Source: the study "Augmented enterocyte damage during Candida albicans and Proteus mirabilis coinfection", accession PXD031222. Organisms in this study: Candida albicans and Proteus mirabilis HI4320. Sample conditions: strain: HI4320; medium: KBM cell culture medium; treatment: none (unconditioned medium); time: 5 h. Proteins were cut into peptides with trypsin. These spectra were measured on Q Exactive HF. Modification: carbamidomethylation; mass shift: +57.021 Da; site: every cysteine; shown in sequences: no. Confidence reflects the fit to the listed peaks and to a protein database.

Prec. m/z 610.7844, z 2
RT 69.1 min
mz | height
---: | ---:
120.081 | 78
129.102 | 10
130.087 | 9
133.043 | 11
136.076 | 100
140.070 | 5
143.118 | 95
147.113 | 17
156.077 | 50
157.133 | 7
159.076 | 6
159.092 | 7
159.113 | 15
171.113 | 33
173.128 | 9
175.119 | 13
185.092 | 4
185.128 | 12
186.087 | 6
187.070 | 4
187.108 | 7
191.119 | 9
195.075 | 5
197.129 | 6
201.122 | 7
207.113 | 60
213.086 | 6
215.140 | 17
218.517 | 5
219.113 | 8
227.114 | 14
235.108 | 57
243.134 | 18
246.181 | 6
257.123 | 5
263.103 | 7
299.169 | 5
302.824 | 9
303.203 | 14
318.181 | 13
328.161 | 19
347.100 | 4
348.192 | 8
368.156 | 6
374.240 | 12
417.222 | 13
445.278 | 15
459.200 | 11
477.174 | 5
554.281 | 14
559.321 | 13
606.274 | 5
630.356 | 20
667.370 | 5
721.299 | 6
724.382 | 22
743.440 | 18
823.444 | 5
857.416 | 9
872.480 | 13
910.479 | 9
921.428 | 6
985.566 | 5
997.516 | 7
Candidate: AVETVDFMTAH
Confidence in the match: 99%
PTMs: none | Calculated mass: 1219.5543 Da | Precursor error: -0.1 ppm | Matched intensity: 31% | Backbone bonds with an ion: 7 of 10 | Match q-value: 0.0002 | Observed mass: 1219.554 Da | Cleavage: one end was not made by the enzyme | Residues the ladder does not order: A1-V2, E3-V5
Ions assigned: {"156.08": "y1", "227.11": "y2", "328.16": "y3", "459.20": "y4", "606.27": "y5", "721.30": "y6", "171.11": "b2", "143.12": "a2", "120.08": "imm. F"}